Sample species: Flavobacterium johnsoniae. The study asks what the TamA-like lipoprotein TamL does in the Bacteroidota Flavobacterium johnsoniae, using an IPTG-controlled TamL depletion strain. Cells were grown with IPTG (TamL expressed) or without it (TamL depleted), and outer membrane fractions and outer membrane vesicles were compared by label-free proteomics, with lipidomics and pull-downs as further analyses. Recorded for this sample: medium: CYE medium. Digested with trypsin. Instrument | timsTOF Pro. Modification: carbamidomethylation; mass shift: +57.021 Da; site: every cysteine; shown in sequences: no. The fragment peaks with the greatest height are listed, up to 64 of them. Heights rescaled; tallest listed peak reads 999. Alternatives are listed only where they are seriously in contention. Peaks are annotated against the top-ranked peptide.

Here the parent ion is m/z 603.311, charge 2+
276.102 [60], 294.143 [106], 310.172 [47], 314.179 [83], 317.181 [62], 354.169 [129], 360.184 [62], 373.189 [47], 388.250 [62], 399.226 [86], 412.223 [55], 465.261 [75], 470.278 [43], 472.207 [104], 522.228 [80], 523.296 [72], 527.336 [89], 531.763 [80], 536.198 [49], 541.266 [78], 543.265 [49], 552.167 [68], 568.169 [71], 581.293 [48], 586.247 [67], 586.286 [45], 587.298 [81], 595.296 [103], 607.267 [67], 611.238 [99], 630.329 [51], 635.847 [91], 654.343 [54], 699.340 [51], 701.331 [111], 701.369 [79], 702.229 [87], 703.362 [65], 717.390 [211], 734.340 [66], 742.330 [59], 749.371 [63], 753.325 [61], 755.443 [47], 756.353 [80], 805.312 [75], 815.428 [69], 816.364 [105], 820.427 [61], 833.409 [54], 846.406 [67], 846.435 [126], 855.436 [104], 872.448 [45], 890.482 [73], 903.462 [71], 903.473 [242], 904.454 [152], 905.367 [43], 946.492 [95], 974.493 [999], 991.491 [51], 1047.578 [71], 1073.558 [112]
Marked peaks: 360.184 (y4); 717.390 (b7); 846.435 (b8 +E); 903.462 (b9 +G); 974.493 (b10 +A); 1073.558 (b11 +V); 472.207 (y5-NH3); 294.143 (b6-NH3^2); 946.492 (a10)
Proposed peptides:
#1 FKAGAELEGAVN - 0.90
Mods: none; Chemical formula: C53H84N14O18; Intensity explained: 32%; Bond coverage: 5 of 11; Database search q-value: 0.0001; Protein: DNA-binding protein HU-beta (SAMN05444388_103121, A0A1M7DUC6); Residues: 79-90; Neutral mass: 1204.607 Da; Order not shown by the fragments: F1-L7